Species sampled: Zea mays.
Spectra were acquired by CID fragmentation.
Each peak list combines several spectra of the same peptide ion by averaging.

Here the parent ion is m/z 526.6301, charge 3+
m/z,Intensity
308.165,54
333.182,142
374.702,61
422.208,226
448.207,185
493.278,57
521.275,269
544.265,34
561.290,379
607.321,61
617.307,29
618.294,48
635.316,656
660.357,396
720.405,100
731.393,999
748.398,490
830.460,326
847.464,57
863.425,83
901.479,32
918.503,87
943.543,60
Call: HAVNVNLVAVIDGTR
Confidence in the match: 0.99
Other possibilities: nothing close
Molecular formula: C68H116N22O21 | Theoretical neutral mass: 1576.8685 Da | Cleavages seen: 10 of 14 | Residues the ladder does not order: H1-V3, G13-R15
Fragment annotation:
333.182,y3
448.207,y4
561.290,y5
660.357,y6
731.393,y7
830.460,y8
943.543,y9
308.165,b3
422.208,b4
521.275,b5
635.316,b6
748.398,b7
374.702,b7++
847.464,b8
918.503,b9
544.265,y5-NH3
617.307,b6-H2O
618.294,b6-NH3
901.479,b9-NH3
493.278,a5
607.321,a6
720.405,a7